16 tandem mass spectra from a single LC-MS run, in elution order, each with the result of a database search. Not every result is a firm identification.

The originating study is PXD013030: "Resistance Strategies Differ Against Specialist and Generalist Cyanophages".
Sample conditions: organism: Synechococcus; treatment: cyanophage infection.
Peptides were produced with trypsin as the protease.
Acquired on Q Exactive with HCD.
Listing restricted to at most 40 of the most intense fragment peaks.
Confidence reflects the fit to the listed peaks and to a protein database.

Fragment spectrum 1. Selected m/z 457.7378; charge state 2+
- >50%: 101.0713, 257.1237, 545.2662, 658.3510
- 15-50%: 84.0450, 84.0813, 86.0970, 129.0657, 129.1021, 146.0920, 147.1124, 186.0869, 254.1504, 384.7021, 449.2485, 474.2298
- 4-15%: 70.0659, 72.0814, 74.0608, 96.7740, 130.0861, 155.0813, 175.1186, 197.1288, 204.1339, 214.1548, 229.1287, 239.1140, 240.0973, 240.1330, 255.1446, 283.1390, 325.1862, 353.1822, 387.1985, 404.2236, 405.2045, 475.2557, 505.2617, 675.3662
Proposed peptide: AGQIASS(+27.99)PR (80%); alternatively AGQIAS(+27.99)SPR (5%)
Too few site-determining ions to place the modification firmly.
Peak annotations for the first candidate:
70.0659: P immonium
84.0450: Q-NH3 immonium
86.0970: L/I immonium
101.0713: a2
129.0657: b2
175.1186: y1
186.0869: internal-GQ
229.1287: a3
239.1140: b3-H2O
240.0973: b3-NH3
255.1446: y2-NH3
257.1237: b3
353.1822: b4-NH3
384.7021: y7-H2O++
387.1985: y3
474.2298: y4
545.2662: y5
658.3510: y6

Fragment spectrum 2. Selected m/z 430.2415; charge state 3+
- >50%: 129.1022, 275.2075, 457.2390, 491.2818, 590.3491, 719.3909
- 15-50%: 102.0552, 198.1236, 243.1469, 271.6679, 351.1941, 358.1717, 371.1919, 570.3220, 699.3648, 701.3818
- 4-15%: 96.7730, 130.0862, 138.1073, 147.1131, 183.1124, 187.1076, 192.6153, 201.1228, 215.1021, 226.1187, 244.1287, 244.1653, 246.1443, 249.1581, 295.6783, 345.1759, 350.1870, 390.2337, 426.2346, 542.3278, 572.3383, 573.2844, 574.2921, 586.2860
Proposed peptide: (+57.02)-GKDVIEVTDKK (65%); alternatively GK(+57.02)DVIEVTDKK (10%); alternatively something else (25%)
Too few site-determining ions to place the modification firmly.
Peak annotations for the first candidate:
102.0552: E immonium
129.1022: y1-H2O
130.0862: y1-NH3
138.1073: y2++
147.1131: y1
183.1124: internal-VT-H2O
187.1076: y3-NH3++
201.1228: internal-VT
215.1021: internal-DV
226.1187: b2-NH3
243.1469: b2
244.1287: internal-KD
246.1443: y4++
275.2075: y2
295.6783: y5++
345.1759: internal-TDK
350.1870: b6++
351.1941: y6-H2O++
358.1717: b3
390.2337: y3
457.2390: b4
491.2818: y4
542.3278: a5
570.3220: b5
572.3383: y5-H2O
590.3491: y5
699.3648: b6
701.3818: y6-H2O
719.3909: y6

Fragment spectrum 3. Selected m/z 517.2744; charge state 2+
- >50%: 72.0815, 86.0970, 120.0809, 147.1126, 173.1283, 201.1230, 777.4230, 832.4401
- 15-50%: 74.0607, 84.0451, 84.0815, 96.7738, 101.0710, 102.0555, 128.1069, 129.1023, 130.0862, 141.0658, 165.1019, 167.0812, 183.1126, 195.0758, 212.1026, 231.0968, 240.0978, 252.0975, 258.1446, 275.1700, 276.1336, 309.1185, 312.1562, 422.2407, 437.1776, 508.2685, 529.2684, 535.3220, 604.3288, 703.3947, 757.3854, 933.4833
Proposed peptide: (+57.02)-QAGGQLFQK (65%); alternatively something else (35%)
Peak annotations:
84.0451: Q-NH3 immonium
84.0815: K-NH3 immonium
86.0970: L/I immonium
101.0710: Q immonium
120.0809: F immonium
129.1023: y1-H2O
130.0862: y1-NH3
147.1126: y1
240.0978: b2-NH3
258.1446: y2-NH3
275.1700: y2
422.2407: y3
508.2685: parent-H2O++
535.3220: y4
777.4230: y7

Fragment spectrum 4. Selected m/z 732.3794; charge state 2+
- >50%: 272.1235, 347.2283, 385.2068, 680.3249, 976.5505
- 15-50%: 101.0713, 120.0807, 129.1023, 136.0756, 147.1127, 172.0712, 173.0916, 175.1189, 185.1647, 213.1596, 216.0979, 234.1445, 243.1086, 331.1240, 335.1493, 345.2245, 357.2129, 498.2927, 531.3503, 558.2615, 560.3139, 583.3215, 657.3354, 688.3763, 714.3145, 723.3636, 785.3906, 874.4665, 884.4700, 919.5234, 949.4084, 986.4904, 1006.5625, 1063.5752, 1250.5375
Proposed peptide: (+57.02)-GGATNSPASVFAVTK (35%); alternatively something else (65%)
Peak annotations:
120.0807: F immonium
129.1023: y1-H2O
147.1127: y1
172.0712: b2
243.1086: b3
347.2283: y3
919.5234: y9
1006.5625: y10

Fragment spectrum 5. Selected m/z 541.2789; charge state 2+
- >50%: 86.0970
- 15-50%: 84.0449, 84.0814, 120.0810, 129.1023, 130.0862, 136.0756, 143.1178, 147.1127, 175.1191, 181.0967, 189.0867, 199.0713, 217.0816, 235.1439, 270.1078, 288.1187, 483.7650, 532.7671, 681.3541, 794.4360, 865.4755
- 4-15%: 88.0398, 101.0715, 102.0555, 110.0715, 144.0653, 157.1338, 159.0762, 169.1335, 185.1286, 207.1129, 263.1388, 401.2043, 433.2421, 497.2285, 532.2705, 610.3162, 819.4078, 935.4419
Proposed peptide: DTALAIVNDK and a sodium ion in place of a proton (+21.982 Da), position not fixed by the fragments (90%)
Peak annotations:
84.0814: K-NH3 immonium
86.0970: L/I immonium
88.0398: a1
129.1023: y1-H2O
130.0862: y1-NH3
147.1127: y1
157.1338: internal-AL-CO
185.1286: internal-AL
189.0867: a2
199.0713: b2-H2O
217.0816: b2
270.1078: b3-H2O
288.1187: b3
401.2043: b4
433.2421: y8++
483.7650: y9++
497.2285: y4
532.2705: parent-H2O++
532.7671: parent-NH3++
610.3162: y5
681.3541: y6
794.4360: y7
865.4755: y8
935.4419: b9

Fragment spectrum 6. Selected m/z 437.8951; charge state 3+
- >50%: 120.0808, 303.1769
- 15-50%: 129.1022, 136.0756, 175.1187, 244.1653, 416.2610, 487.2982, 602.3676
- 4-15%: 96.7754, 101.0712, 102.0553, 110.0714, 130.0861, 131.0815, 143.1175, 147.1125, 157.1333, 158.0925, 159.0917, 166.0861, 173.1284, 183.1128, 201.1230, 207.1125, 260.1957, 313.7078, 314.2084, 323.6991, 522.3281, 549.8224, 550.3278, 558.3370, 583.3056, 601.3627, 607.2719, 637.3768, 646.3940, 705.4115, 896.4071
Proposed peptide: FSDKEFAAIGAR (99%)
Backbone bonds with an ion: 6 of 11; Residues whose order the peaks leave open: F1-E5, G10-A11
Peak annotations:
102.0553: E immonium
120.0808: F immonium
158.0925: y1-NH3
175.1187: y1
207.1125: a2
303.1769: y3
416.2610: y4
487.2982: y5
558.3370: y6
607.2719: b5
896.4071: b8

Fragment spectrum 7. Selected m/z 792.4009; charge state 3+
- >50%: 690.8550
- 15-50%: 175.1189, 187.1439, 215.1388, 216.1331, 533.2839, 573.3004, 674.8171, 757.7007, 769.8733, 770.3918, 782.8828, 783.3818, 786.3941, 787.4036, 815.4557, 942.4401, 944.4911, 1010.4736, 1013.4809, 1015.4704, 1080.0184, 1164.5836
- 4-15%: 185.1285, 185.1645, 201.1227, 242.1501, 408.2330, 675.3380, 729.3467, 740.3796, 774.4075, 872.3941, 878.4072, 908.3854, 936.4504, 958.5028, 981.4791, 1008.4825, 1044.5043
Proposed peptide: SKAEFNKLEYGYEPIESELK at M+1 (75%); alternatively something else (25%)
Peak annotations:
216.1331: b2
408.2330: y7++
786.3941: parent-NH3+++
787.4036: b7-H2O
815.4557: y7
944.4911: y8
1044.5043: y17++
1080.0184: y18++
1164.5836: y10

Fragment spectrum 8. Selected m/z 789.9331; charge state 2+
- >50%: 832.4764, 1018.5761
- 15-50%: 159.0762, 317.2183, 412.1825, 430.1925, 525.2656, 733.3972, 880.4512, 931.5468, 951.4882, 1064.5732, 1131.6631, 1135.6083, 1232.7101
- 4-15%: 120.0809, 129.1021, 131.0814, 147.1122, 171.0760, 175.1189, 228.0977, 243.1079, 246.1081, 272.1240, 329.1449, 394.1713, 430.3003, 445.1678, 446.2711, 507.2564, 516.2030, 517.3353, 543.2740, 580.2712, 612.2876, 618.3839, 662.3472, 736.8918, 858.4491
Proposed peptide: SASTTLSVVDTSIGIK (99%)
Backbone bonds with an ion: 13 of 15; Residues whose order the peaks leave open: S1-A2, G14-I15
Peak annotations:
129.1021: y1-H2O
131.0814: a2
147.1122: y1
159.0762: b2
228.0977: b3-H2O
246.1081: b3
317.2183: y3
329.1449: b4-H2O
430.1925: b5-H2O
430.3003: y4
517.3353: y5
543.2740: b6-H2O
618.3839: y6
733.3972: y7
832.4764: y8
931.5468: y9
1018.5761: y10
1131.6631: y11
1232.7101: y12

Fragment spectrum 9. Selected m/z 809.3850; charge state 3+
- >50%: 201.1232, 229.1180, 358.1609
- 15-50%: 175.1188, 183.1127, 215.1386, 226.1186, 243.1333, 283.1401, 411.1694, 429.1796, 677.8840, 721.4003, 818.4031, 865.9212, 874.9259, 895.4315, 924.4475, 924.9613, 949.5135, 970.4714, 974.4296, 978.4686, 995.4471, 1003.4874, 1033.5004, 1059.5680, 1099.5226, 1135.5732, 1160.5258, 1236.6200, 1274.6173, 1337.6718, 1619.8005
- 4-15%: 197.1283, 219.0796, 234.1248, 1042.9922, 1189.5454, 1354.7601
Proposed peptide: EVMSMVEPGQTTGELDAFAEKR at M+1 (99%)
Backbone bonds with an ion: 10 of 21; Residues whose order the peaks leave open: E1-V2, S4-V6, P8-Q10, G13-E14, L15-D16, A17-K21
Peak annotations:
175.1188: y1
201.1232: a2
215.1386: internal-EL-CO
219.0796: internal-MS
229.1180: b2
243.1333: internal-EL
283.1401: internal-PGQ
358.1609: internal-ELD
429.1796: b4-H2O
721.4003: y6
865.9212: y16-H2O++
874.9259: y16++
949.5135: y8
1033.5004: y19++
1135.5732: y10
1236.6200: y11
1337.6718: y12
1619.8005: y15

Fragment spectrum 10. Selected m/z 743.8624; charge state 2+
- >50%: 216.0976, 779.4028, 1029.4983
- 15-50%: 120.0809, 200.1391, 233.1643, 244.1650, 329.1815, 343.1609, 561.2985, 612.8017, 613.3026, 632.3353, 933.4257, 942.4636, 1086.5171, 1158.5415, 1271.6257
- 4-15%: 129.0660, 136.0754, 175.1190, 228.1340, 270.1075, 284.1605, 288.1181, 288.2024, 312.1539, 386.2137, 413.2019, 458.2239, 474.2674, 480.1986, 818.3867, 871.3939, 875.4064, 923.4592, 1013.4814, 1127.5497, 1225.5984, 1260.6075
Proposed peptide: TNLESYFASGELR (99%)
Backbone bonds with an ion: 10 of 12; Residues whose order the peaks leave open: T1-N2, G10-E11
Peak annotations:
120.0809: F immonium
136.0754: Y immonium
175.1190: y1
200.1391: internal-NL-CO
216.0976: b2
228.1340: internal-NL
288.2024: y2
312.1539: b3-NH3
329.1815: b3
458.2239: b4
474.2674: y4
561.2985: y5
632.3353: y6
779.4028: y7
942.4636: y8
1029.4983: y9
1158.5415: y10
1271.6257: y11

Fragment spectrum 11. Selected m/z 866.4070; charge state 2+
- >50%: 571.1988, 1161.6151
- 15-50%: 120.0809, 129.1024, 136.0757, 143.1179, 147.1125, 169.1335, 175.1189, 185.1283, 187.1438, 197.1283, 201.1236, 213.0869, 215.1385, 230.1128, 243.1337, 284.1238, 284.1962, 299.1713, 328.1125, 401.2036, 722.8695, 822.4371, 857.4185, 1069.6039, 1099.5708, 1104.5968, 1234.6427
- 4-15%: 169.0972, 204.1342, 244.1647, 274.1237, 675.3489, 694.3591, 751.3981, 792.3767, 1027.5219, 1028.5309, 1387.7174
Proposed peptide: GDDPDAPELAFE(+57.02)ASLK (35%); alternatively something else (65%)
Peak annotations:
120.0809: F immonium
129.1024: y1-H2O
147.1125: y1
284.1238: internal-PDA
328.1125: internal-DDP
571.1988: b6
722.8695: y13++
751.3981: y6
822.4371: y7
1161.6151: y10

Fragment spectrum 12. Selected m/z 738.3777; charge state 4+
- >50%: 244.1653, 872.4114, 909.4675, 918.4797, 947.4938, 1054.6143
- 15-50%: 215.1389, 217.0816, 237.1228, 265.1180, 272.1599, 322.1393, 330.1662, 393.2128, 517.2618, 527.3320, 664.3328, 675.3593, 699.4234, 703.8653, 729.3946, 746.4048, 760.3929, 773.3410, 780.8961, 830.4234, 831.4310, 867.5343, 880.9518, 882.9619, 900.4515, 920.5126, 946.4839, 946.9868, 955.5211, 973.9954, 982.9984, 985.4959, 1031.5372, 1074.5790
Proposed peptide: KQTGEDNVLFGTVTNGDVAEAIQDATKK at M+1 (90%)
Backbone bonds with an ion: 8 of 27; Residues whose order the peaks leave open: K1-N7, T14-V18, A19-K28
Peak annotations:
773.3410: b7
780.8961: y15++
830.4234: y16++
872.4114: b8
880.9518: y17++
900.4515: y18-H2O++
909.4675: y18++
982.9984: y19++
985.4959: b9
1074.5790: y10

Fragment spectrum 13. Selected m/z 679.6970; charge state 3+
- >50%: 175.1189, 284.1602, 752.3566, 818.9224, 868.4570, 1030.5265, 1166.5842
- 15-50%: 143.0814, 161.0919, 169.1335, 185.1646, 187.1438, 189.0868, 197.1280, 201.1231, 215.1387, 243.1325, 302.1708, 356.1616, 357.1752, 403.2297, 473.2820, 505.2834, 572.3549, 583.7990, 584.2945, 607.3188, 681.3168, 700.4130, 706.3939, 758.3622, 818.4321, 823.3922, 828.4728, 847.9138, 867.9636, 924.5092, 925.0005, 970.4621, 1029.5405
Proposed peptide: STLVNELLHPALEN(+0.98)GLGMK (50%); alternatively STLVN(+0.98)ELLHPALENGLGMK (20%); alternatively STLVNELLHPALENGLGMK at M+1 (5%); alternatively something else (25%)
Peak annotations for the first candidate:
161.0919: a2
189.0868: b2
284.1602: b3-H2O
302.1708: b3
357.1752: internal-NEL
505.2834: y5
584.2945: y11++
818.9224: y15++
868.4570: y16++
925.0005: y17++
1030.5265: y10

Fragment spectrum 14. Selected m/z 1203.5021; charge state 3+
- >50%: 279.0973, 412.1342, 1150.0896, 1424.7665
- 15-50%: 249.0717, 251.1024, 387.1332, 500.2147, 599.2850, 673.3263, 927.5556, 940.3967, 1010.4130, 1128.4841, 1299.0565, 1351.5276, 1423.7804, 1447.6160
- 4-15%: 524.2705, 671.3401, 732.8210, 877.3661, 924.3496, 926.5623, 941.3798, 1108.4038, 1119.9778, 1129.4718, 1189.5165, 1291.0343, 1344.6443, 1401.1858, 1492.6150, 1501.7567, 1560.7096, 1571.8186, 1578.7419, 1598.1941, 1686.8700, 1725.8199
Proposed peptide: QFPNDSHDPSPLELFC(+57.02)EQNPDEPEC(+57.02)LVYDD at M+2 (60%); alternatively something else (40%)
Peak annotations:
249.0717: y2
387.1332: internal-PEC(+57.02)
412.1342: y3
500.2147: internal-PEC(+57.02)L
524.2705: internal-PSPLE
599.2850: internal-PEC(+57.02)LV
732.8210: b13++
924.3496: b8-NH3
941.3798: b8
1010.4130: y8
1119.9778: b19-NH3++
1128.4841: b19++
1299.0565: b22++
1351.5276: y11
1447.6160: b13-NH3
1560.7096: b14-NH3
1598.1941: b27++

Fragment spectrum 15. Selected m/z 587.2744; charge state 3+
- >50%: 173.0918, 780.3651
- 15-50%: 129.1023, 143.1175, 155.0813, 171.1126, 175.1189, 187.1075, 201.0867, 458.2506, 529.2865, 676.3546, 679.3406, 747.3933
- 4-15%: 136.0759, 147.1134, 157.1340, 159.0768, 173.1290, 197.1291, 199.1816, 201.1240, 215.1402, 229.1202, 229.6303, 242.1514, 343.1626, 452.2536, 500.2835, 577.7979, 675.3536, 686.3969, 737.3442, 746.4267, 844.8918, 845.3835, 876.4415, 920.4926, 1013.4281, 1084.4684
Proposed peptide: AESDAQIFEAFAPWR plus a sodium ion in place of a proton (+21.982 Da), site not determined (90%)
Peak annotations:
173.0918: a2
175.1189: y1
201.0867: b2
229.6303: y3++
242.1514: internal-QI
458.2506: y3
529.2865: y4
676.3546: y5
747.3933: y6
780.3651: y13++
844.8918: y14++
876.4415: y7
1013.4281: b9
1084.4684: b10

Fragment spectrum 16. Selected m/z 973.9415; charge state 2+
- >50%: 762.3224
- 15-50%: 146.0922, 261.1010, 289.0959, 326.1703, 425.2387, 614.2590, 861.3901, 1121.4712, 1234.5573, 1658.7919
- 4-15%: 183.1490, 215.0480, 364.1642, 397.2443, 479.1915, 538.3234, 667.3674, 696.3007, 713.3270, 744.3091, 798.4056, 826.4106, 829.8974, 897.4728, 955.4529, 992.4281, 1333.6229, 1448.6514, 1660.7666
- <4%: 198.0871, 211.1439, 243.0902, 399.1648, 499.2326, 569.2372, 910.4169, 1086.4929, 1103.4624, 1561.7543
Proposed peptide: (+57.02)-AC(+57.02)PLDVLEMVPWDGC(+57.02)K (85%); alternatively something else (15%)
Backbone bonds with an ion: 10 of 15; Residues whose order the peaks leave open: A1-C2, P3-L4, P11-W12, G14-K16
Peak annotations:
183.1490: internal-PL-CO
211.1439: internal-PL
261.1010: a2
289.0959: b2
326.1703: internal-PLD
364.1642: y3
399.1648: internal-PWD
425.2387: internal-PLDV
479.1915: y4
499.2326: b4
538.3234: internal-PLDVL
614.2590: b5
667.3674: internal-PLDVLE
713.3270: b6
744.3091: y6-H2O
762.3224: y6
826.4106: b7
829.8974: y14++
861.3901: y7
955.4529: b8
992.4281: y8
1086.4929: b9
1103.4624: y9-H2O
1121.4712: y9
1234.5573: y10
1333.6229: y11
1448.6514: y12
1658.7919: y14